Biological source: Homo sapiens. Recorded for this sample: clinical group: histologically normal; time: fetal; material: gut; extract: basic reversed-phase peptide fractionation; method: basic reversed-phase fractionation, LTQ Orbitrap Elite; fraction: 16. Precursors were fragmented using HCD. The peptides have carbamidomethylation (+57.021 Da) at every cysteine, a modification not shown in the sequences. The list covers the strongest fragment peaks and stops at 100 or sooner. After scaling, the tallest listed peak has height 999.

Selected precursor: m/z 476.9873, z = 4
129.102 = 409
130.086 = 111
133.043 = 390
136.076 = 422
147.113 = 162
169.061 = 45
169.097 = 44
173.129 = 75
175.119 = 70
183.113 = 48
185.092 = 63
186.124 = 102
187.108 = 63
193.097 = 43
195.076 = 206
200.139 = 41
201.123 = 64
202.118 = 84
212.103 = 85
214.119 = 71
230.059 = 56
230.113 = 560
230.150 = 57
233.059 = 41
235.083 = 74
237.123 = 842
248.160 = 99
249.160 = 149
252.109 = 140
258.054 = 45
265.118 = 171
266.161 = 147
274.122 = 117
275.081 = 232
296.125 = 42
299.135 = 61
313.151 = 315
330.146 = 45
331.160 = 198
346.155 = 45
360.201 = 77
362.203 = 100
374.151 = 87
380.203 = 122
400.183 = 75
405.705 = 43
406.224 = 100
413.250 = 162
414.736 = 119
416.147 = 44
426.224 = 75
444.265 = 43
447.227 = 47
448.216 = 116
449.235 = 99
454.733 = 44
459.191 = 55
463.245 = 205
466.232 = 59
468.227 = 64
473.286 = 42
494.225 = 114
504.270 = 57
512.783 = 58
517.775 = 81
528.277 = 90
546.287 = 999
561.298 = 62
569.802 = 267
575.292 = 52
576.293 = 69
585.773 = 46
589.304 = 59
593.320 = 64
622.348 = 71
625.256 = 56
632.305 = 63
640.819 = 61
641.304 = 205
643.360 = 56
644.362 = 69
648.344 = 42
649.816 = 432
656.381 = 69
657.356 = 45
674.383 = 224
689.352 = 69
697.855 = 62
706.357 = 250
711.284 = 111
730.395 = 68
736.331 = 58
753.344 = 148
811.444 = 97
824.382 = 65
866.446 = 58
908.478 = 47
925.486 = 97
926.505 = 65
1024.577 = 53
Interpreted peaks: y_1 +K = 147.113, y_2 +T = 248.160, y_3 +N = 362.203, y_4 +S = 449.235, y_5 +P = 546.287, y_6 +K = 674.383, y_7 +H = 811.444, y_7^2+ = 406.224, y_8 +N = 925.486, y_8^2+ = 463.245, y_9^2+ +V = 512.783, y_10^2+ +N = 569.802, y_10^3+ = 380.203, y_11^2+ +C = 649.816, y_12^2+ +I = 706.357, b_2 +TQ = 230.113, b_3 +T = 331.160, b_4 +Y = 494.225, y_1-18 = 129.102, y_1-17 = 130.086, y_2-18 = 230.150, y_5-18 = 528.277, y_6-17 = 657.356, y_8-17^2+ = 454.733, y_9-17^2+ = 504.270, y_11-17^2+ = 641.304, b_2-18 = 212.103, b_3-18 = 313.151, b_5-18 = 589.304, a_2 = 202.118, a_4 = 466.232, int PS = 185.092, int NV-28 = 186.124, int NV = 214.119, int TY-28 = 237.123, int NH = 252.109, int TY = 265.118, int HK = 266.161, int IC = 274.122, int CN = 275.081, int PSN = 299.135, int CNV = 374.151, int PSNT = 400.183, Imm-C(cam) = 133.043, Imm-Y = 136.076
Sequence: TQTYICNVNHKPSNTK
How sure: very strong
Other contenders: none found
PTMs: only the fixed ones | Monoisotopic mass: 1903.9210 Da | Bond coverage: 14 of 15